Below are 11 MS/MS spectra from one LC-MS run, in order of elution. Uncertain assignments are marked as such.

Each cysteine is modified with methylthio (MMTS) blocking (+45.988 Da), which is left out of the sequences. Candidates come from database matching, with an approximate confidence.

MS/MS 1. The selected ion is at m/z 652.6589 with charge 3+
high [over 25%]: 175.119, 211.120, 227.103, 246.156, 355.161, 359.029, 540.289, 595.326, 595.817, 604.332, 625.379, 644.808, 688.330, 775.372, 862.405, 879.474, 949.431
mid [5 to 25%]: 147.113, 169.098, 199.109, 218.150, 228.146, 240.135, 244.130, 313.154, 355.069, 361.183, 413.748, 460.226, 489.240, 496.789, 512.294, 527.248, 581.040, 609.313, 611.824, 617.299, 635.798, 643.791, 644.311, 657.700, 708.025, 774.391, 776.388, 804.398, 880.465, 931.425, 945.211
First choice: ARPSQLPEQSSSAQQN(deam)AR - 0.99
Theoretical neutral mass: 1954.9457 Da
Fragment annotation:
mz,ion
175.12,y1
199.11,internal PE-CO
211.12,b2-NH3
227.10,internal PE
228.15,b2
246.16,y2
355.16,internal PEQ
361.18,y3
489.24,y4
512.29,a5
540.29,b5
617.30,y5
643.79,y12-NH3^2+
688.33,y6
775.37,y7
862.41,y8
879.47,b8
931.43,y9-H2O
949.43,y9

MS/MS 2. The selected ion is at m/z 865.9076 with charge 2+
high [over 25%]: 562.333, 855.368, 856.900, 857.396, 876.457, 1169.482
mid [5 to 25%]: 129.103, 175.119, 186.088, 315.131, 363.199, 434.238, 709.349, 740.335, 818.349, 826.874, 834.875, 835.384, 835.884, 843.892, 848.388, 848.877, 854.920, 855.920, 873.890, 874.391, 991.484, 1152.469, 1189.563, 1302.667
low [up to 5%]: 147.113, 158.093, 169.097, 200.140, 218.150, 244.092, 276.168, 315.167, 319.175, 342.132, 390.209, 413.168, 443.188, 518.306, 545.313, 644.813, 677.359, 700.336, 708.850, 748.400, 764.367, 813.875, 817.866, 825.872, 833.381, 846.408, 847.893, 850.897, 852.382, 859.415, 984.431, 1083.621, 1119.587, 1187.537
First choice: no peptide assigned

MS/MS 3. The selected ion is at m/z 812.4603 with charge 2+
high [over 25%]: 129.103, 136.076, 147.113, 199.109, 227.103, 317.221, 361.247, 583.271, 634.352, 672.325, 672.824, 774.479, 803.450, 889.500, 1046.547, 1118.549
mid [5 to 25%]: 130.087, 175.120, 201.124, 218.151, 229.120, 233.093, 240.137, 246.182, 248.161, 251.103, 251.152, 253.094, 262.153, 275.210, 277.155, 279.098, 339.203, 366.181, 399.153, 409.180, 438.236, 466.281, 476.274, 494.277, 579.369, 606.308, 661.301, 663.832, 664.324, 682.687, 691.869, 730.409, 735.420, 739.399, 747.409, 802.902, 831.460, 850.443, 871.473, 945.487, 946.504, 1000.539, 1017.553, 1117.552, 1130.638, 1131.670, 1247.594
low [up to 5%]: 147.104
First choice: IKDHLQN(deam)GKLDLTK - 0.99
Theoretical neutral mass: 1622.8992 Da
Fragment annotation:
mz,ion
129.10,y1-H2O
130.09,y1-NH3
147.11,y1
248.16,y2
339.20,b3-H2O
361.25,y3
366.18,internal DHL
466.28,a4
476.27,y4
494.28,b4
634.35,y11^2+
691.87,y12^2+
730.41,b13-H2O^2+
735.42,b6
739.40,b13^2+
747.41,y13-NH3^2+
774.48,y7
803.45,parent-H2O^2+
850.44,b7
871.47,y8-H2O
889.50,y8
1000.54,y9-NH3
1017.55,y9
1130.64,y10

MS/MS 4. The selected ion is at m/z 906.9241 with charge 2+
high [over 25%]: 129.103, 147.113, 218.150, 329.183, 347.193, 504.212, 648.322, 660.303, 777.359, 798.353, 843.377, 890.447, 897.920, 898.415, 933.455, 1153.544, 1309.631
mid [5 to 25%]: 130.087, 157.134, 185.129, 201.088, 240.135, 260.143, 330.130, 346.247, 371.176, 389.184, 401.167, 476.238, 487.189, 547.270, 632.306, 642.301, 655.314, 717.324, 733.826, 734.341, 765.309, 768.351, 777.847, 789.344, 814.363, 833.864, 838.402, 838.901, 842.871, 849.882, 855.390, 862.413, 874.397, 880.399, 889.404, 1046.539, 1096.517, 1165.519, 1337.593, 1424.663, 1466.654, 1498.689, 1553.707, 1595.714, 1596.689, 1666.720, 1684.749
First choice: IAECSSQLAEEEEKAK picked at isotope +2 - 0.85 or something else - 0.15
Theoretical neutral mass: 1809.8125 Da
Fragment annotation:
mz,ion
129.10,y1-H2O
130.09,y1-NH3
147.11,y1
157.13,a2
185.13,b2
218.15,y2
346.25,y3
862.41,y7
933.46,y8
1046.54,y9

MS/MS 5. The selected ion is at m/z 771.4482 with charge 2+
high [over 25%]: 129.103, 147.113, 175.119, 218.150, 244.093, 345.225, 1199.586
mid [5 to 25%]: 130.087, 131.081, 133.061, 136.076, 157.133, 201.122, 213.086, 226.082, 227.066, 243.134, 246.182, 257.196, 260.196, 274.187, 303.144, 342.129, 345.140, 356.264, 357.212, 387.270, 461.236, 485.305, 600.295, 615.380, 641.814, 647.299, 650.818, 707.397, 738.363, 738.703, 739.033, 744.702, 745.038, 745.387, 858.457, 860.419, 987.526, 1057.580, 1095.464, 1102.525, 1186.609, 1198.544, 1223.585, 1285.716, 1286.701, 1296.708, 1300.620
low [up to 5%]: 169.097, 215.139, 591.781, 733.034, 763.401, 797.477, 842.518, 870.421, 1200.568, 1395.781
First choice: KKVEAQLQELQ(deam)VK - 0.50 or KKVEAQLQ(deam)ELQVK - 0.40
The fragments leave the site open.
Fragment annotation under the best match:
mz,ion
129.10,y1-H2O
130.09,y1-NH3
147.11,y1
246.18,y2
257.20,b2
356.26,b3
357.21,y3-H2O
485.31,b4
707.40,y12^2+
797.48,b7
1057.58,y9
1186.61,y10
1285.72,y11
1296.71,b11
1395.78,b12

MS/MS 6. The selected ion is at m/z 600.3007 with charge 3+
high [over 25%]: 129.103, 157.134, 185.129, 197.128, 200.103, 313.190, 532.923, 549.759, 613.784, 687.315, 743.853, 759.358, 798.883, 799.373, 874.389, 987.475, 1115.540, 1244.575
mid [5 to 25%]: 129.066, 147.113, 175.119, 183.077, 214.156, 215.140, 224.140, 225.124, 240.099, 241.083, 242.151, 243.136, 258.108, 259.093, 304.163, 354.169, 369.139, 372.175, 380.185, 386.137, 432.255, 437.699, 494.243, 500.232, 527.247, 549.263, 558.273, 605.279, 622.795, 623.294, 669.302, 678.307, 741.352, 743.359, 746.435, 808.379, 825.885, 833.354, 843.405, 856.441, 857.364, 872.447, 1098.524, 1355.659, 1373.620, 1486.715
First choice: IAQLEEQLDN(-nh3)ETKER - 0.70 or something else - 0.30
Fragment annotation:
mz,ion
157.13,a2
175.12,y1
185.13,b2
200.10,internal AQ
214.16,internal QL-CO
215.14,internal LE-CO
225.12,internal LE-H2O
240.10,internal EQ-H2O
241.08,internal EE-H2O
242.15,internal QL
243.14,internal LE
258.11,internal EQ
259.09,internal EE
304.16,y2
313.19,b3
354.17,internal LEE-H2O
372.18,internal LEE
380.19,y6^2+
432.26,y3
437.70,y7^2+
494.24,y8^2+
549.26,y9-H2O^2+
549.76,y9-NH3^2+
558.27,y9^2+
613.78,y10-H2O^2+
622.80,y10^2+
623.29,y10^2+ M+1
678.31,y11-H2O^2+
687.32,y11^2+
741.35,y6-H2O
743.85,y12^2+
759.36,y6
798.88,y13-H2O^2+
799.37,y13-NH3^2+
843.41,y14^2+
857.36,y7-NH3
874.39,y7
987.48,y8
1098.52,y9-NH3
1115.54,y9
1244.58,y10
1373.62,y11
1486.72,y12

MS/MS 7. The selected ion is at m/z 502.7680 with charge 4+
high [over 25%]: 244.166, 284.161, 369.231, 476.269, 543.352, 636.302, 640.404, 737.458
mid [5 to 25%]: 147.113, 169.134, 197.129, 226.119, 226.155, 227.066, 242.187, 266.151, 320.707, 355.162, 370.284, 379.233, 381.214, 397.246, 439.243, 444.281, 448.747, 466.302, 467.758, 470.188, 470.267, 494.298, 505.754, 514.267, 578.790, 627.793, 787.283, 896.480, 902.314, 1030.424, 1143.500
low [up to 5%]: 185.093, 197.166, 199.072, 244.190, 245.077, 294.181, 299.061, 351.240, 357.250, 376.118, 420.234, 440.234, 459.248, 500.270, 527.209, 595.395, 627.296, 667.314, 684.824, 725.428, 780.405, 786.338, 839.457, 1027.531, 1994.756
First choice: KLKPQEN(deam)GMEDPPVSLPK - 0.90
Theoretical neutral mass: 2007.0347 Da
Fragment annotation:
mz,ion
147.11,y1
169.13,internal PV-CO
197.13,internal PV
226.12,internal PQ
226.16,y2-H2O
227.07,internal EN(deam)-H2O
242.19,b2
244.17,y2
245.08,internal EN(deam)
266.15,internal PVS-H2O
284.16,internal PVS
294.18,internal PPV
320.71,y6^2+
355.16,internal PQE
357.25,y3
369.23,y7^2+
370.28,b3
376.12,internal MED
381.21,internal PPVS
397.25,internal PVSL
420.23,b7^2+
440.23,b8-NH3^2+
444.28,y4
448.75,b8^2+
470.19,internal PQEN(deam)
494.30,internal PPVSL
505.75,b9-NH3^2+
514.27,b9^2+
527.21,internal PQEN(deam)G
543.35,y5
578.79,b10^2+
595.40,b5
627.30,b11-H2O^2+
627.79,b11-NH3^2+
636.30,b11^2+
640.40,y6
684.82,b12^2+
737.46,y7
839.46,b7
896.48,b8
1027.53,b9

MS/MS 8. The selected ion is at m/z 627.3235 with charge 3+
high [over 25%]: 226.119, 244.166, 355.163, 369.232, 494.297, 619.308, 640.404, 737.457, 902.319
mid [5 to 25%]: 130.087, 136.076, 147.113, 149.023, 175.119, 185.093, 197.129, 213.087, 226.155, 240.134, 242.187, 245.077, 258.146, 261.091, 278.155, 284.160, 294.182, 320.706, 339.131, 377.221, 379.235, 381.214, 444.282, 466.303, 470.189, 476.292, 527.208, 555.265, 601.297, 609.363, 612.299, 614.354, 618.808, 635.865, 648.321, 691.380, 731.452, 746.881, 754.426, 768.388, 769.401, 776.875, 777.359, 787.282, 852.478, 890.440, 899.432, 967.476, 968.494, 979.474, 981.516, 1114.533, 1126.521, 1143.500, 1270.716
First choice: LKPQEN(deam)GMEDPPVSLPK - 0.95
Theoretical neutral mass: 1878.9397 Da
Fragment annotation:
mz,ion
130.09,y1-NH3
147.11,y1
185.09,internal DP-CO
197.13,internal PV
213.09,internal DP
226.12,internal PQ
226.16,y2-H2O
242.19,b2
244.17,y2
245.08,internal EN(deam)
261.09,internal ME
284.16,internal PVS
294.18,internal PPV
320.71,y6^2+
355.16,internal PQE
369.23,y7^2+
381.21,internal PPVS
444.28,y4
470.19,internal PQEN(deam)
494.30,internal PPVSL
527.21,internal PQEN(deam)G
640.40,y6
737.46,y7
768.39,b7
852.48,y8
899.43,b8
1143.50,b10

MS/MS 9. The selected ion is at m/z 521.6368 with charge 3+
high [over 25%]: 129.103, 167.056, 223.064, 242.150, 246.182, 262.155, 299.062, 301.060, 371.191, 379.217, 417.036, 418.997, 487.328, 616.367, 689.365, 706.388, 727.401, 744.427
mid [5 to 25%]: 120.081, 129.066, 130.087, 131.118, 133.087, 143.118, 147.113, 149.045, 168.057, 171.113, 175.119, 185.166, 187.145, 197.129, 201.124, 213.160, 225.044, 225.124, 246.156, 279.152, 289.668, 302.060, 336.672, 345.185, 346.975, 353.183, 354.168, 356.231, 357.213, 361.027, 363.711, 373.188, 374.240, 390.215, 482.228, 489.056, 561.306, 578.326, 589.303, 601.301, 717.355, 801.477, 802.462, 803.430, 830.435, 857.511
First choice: KKVEAQLQELQVK with a sodium ion in place of a proton (+21.982 Da); the site is not settled - 0.90
Fragment annotation:
mz,ion
129.10,b2^2+
130.09,y1-NH3
147.11,y1
246.18,y2
289.67,b5^2+
345.19,b6-NH3^2+
353.18,internal LQE-H2O
356.23,y3-H2O
357.21,y3-NH3
363.71,y6-H2O^2+
371.19,internal LQE
374.24,y3
487.33,y4
561.31,b5-NH3
578.33,b5
616.37,y5
689.37,b6-NH3
706.39,b6
727.40,y6-NH3
744.43,y6
857.51,y7

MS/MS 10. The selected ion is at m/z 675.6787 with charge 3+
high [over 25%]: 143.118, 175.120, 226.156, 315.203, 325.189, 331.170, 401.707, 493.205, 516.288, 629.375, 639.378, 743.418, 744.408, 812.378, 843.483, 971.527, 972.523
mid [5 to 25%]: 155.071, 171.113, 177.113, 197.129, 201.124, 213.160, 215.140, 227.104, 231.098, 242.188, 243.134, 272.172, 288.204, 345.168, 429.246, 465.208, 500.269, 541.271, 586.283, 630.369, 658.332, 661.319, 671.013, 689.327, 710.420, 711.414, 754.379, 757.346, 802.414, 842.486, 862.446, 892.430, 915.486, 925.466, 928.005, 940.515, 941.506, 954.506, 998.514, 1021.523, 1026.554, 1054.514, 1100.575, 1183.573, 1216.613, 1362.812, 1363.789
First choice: IKNN(deam)DPELEEVNLNNIR - 0.60 or IKN(deam)NDPELEEVNLNNIR - 0.40
The fragments leave the site open.
Fragment annotation under the best match:
mz,ion
175.12,y1
242.19,b2
288.20,y2
516.29,y4
586.28,b5
629.38,y5
743.42,y6
812.38,b7
842.49,y7
892.43,y15^2+
925.47,b8
954.51,y8-NH3
971.53,y8
972.52,y8 M+1
1054.51,b9
1100.58,y9

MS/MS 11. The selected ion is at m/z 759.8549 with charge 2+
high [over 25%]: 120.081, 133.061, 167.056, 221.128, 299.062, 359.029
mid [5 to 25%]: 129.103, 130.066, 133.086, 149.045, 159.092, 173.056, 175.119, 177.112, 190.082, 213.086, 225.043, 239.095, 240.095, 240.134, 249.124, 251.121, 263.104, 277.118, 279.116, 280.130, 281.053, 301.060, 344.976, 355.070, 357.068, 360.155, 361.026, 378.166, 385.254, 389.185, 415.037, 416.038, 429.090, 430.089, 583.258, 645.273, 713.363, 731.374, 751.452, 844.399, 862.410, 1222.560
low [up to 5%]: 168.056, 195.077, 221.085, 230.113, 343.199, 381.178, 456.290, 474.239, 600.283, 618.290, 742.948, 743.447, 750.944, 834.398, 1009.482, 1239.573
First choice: EKMTQIMFETFN - 0.99
Theoretical neutral mass: 1517.6894 Da; Peptide ends: one end was not made by the enzyme
Fragment annotation:
mz,ion
120.08,Imm-F
133.06,y1
240.13,b2-H2O
263.10,y2-NH3
280.13,y2
343.20,internal TQI
360.16,internal FET-H2O
378.17,internal FET
381.18,y3
389.19,b3
474.24,internal MTQI
600.28,b5-H2O
618.29,b5
713.36,b6-H2O
731.37,b6
844.40,b7-H2O
862.41,b7
1009.48,b8
1239.57,b10

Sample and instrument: The material is from Mus musculus. The study asks which proteins bind the long non-coding RNA lnc-GD2H in mouse C2C12 myoblasts. Biotinylated lnc-GD2H RNA made by in vitro transcription was incubated with C2C12 protein extract and pulled down with streptavidin beads. A gel band differing from the antisense control was excised for MS identification. Biotinylated lnc-GD2H RNA pulldown from C2C12 protein extract with streptavidin magnetic beads; SDS-PAGE, Coomassie-stained differential band excised, in-gel digestion; LC-MS/MS on Q Exactive; UniProt search. Experimental condition: strain: C2C12; material: myoblast cell protein extract; treatment: biotinylated lnc-GD2H RNA pulldown; extract: streptavidin RNA pulldown, excised gel band. The digesting enzyme was trypsin. The instrument was Q Exactive.